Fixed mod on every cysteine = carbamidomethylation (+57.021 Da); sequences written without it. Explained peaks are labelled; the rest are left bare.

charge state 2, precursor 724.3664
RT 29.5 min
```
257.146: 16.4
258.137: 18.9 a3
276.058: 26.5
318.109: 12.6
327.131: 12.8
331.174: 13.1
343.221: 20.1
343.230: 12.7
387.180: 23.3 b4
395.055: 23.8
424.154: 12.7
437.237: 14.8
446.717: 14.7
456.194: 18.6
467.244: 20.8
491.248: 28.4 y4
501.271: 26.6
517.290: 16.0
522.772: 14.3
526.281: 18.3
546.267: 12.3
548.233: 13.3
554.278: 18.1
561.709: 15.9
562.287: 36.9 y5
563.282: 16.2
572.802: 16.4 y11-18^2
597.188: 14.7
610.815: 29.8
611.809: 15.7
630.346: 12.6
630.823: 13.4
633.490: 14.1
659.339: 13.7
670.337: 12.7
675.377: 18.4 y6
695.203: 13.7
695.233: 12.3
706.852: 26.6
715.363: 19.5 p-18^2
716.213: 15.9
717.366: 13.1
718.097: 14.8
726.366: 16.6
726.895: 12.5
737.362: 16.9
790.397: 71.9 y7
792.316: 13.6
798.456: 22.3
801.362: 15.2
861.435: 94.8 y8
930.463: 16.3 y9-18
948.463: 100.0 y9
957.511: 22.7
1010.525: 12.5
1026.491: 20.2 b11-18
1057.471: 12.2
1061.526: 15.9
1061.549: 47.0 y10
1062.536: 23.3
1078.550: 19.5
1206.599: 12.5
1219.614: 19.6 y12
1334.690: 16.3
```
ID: LDGTLSADLASTQR
Probability correct: 0.99
Modified residues: none
Formula: C59H102N18O24
Calculated mass: 1446.7314 Da
Matched intensity: 39%
Measured neutral mass: 1446.718 Da
Order not shown by the fragments: L1-D2, G3-T4, S11-R14

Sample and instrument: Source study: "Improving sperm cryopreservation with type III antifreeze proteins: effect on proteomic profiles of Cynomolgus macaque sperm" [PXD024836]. Conditions of this sample: organism: Macaca fascicularis; material: sperm. Digestion: trypsin. Mass spectrometer: timsTOF Pro.